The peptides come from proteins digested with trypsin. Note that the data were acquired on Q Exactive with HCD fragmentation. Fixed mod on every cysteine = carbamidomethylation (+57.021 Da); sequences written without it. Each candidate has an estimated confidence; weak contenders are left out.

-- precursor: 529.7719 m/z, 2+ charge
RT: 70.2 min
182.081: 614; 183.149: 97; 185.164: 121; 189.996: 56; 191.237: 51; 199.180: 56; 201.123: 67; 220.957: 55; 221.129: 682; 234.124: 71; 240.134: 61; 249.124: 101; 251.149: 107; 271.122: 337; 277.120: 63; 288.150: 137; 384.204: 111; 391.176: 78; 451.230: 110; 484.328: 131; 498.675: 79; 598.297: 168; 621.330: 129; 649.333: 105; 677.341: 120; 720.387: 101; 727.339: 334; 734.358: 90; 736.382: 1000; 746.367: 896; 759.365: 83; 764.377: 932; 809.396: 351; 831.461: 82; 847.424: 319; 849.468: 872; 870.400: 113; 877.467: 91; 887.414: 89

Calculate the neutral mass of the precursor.
The neutral mass is 1057.529 Da, from (m/z − 1.00728) × 2.

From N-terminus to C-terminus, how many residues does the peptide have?
A total of 8 residues.

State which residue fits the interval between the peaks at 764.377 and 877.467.
A gap of 113.090 fits leucine or isoleucine (L/I), residue mass 113.084.

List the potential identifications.
MRLEFSIY
Estimated confidence: highly likely

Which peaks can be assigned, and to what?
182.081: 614 y1; 183.149: 97 ?; 185.164: 121 ?; 189.996: 56 ?; 191.237: 51 ?; 199.180: 56 ?; 201.123: 67 ?; 220.957: 55 ?; 221.129: 682 ?; 234.124: 71 ?; 240.134: 61 ?; 249.124: 101 ?; 251.149: 107 ?; 271.122: 337 b2-NH3; 277.120: 63 ?; 288.150: 137 b2; 384.204: 111 b3-NH3; 391.176: 78 ?; 451.230: 110 ?; 484.328: 131 ?; 498.675: 79 ?; 598.297: 168 ?; 621.330: 129 ?; 649.333: 105 ?; 677.341: 120 b5; 720.387: 101 ?; 727.339: 334 ?; 734.358: 90 ?; 736.382: 1000 a6; 746.367: 896 b6-H2O; 759.365: 83 ?; 764.377: 932 b6; 809.396: 351 ?; 831.461: 82 ?; 847.424: 319 ?; 849.468: 872 a7; 870.400: 113 ?; 877.467: 91 b7; 887.414: 89 ?

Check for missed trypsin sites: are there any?
1 altogether: after R2.

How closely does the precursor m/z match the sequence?
The error is +2.4 ppm relative to the theoretical m/z of 529.7706.